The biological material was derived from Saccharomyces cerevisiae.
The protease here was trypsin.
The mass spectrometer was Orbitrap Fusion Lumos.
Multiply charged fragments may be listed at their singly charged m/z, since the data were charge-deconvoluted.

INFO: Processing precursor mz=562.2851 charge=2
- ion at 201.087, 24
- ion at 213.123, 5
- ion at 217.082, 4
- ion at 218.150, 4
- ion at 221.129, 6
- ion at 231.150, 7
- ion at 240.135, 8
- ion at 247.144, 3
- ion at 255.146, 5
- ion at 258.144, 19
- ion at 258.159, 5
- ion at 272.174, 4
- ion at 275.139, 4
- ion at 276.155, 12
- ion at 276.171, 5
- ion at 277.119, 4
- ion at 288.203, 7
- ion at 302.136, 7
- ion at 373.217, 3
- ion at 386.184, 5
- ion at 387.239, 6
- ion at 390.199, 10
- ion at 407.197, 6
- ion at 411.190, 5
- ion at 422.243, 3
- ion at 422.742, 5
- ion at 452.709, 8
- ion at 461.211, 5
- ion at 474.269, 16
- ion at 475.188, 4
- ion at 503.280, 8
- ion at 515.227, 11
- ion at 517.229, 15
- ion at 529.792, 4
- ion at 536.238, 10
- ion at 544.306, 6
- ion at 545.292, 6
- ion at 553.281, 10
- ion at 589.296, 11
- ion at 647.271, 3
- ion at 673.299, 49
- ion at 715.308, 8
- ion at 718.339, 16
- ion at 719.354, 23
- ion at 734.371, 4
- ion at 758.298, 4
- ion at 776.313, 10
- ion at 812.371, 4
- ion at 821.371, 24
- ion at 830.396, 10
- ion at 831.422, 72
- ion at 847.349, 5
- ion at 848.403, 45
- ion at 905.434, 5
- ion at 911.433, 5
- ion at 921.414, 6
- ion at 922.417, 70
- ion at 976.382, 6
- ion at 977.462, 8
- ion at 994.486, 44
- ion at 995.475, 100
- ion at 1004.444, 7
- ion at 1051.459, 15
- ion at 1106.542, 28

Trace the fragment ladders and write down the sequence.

A precursor at m/z 562.2851 with charge 2+ means a neutral mass of 1122.556 Da.

y ions: C-terminus first, starting mass water plus a proton (19.018):
y2 276.155: +257.137 = possibly E + K, or R + T (order not shown)
y3 390.199: +114.044 = N
y4 503.280: +113.081 = L/I
y6 719.354: +216.074 = possibly C + L/I, or D + T, or E + S (order not shown)
y8 995.475: +276.121 = possibly E + F (order not shown)
Interval from the last y ion to the full peptide (MH+): 128.09 = K

The b ladder begins at 1.007 (a proton) and is read from the N-terminus:
b2 276.171: +275.164 = possibly F + K (order not shown)
b? 734.371: +458.200 = a gap, not read here
b? 848.403: +114.032 = N
b? 977.462: +129.059 = E
Last b -> MH+ - H2O (whole peptide): 128.09 = K

The complement of y 995.475 lies 147.08 from b 276.171: F
The complement of y 719.354 lies 129.05 from b 276.171: E

Result: KFE<216.074>LNEK, incomplete where a mass is shown. Leu and Ile weigh the same, so both are written L.

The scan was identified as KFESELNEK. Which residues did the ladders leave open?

Gap 216.074 -> SE (216.075)
Total: 1122.556 Da calculated, 1122.556 Da from the precursor.

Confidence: confident
Peak identities: 276.16: y2; 390.20: y3; 503.28: y4; 719.35: y6; 995.48: y8; 276.17: b2; 734.37: b6; 848.40: b7; 977.46: b8; 258.14: y2-H2O; 258.16: b2-H2O; 830.40: b7-H2O; 553.28: precursor-H2O++